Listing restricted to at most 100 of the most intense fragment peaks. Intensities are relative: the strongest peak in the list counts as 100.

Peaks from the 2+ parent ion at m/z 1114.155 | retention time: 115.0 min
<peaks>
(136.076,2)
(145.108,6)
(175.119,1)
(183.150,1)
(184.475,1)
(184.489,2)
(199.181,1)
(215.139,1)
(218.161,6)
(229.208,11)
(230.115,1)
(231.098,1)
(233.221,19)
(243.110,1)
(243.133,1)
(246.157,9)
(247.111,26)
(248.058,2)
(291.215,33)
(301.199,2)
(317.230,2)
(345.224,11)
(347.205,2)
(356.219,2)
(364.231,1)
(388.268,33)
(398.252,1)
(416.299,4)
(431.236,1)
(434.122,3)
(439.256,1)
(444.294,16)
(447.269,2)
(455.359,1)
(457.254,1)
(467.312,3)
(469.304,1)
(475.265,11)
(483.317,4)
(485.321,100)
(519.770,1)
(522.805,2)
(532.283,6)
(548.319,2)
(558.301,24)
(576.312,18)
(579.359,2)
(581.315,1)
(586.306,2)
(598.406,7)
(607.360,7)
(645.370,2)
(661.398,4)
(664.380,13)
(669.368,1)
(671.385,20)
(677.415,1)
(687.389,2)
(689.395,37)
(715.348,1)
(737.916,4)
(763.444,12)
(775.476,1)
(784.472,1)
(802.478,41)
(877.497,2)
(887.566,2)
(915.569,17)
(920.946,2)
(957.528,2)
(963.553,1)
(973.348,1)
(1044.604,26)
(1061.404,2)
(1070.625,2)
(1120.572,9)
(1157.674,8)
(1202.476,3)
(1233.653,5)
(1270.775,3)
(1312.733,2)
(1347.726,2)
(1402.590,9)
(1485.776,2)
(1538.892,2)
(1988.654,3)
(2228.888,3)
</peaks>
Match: [iTRAQ4plex]-TTQTLLIELLTEELPPK[iTRAQ4plex]
Confidence: 99%
Elemental formula: C96[13C]6H175N21[15N]2O31; Theoretical neutral mass: 2226.2966 Da; Protein: Glycine--tRNA ligase beta subunit (glyS, Q5F4Y7); Location: 2-18; Organism: Neisseria gonorrhoeae; Neutral mass: 2226.295 Da; Order taken from the database: T11-E13
Annotation: 145.108 -> cleaved tag, 215.139 -> internal TL, 218.161 -> a(1), 230.115 -> internal TQ, 231.098 -> internal TE, 243.133 -> internal IE, 246.157 -> b(1), 291.215 -> y(1), 347.205 -> b(2), 356.219 -> internal LIE, 388.268 -> y(2), 447.269 -> a(3), 457.254 -> b(3)-H2O, 467.312 -> y(3)-H2O, 469.304 -> internal LLIE, 475.265 -> b(3), 485.321 -> y(3), 548.319 -> a(4), 558.301 -> b(4)-H2O, 576.312 -> b(4), 598.406 -> y(4), 661.398 -> a(5), 671.385 -> b(5)-H2O, 689.395 -> b(5), 784.472 -> b(6)-H2O, 802.478 -> b(6), 887.566 -> a(7), 915.569 -> b(7), 957.528 -> y(7), 1044.604 -> b(8), 1070.625 -> y(8), 1270.775 -> b(10)

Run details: Derived from Neisseria gonorrhoeae. The study compares the whole-cell proteomes of three extended-spectrum cephalosporin-resistant Neisseria gonorrhoeae clinical isolates with the susceptible reference strain ATCC 49226 to explore resistance mechanisms. All four strains were labelled with iTRAQ 4plex, mixed, and fractionated by high-pH reversed-phase chromatography before low-pH nano-LC-MS/MS. Sample details: material: cells; medium: GC agar; time: 20 h growth; extract: whole-cell lysate, tryptic peptides; itraq channels: reference strain ATCC 49226 (114) and three cephalosporin-resistant clinical isolates (115, 116, 117). The enzyme used for digestion was trypsin. The data come from Q Exactive.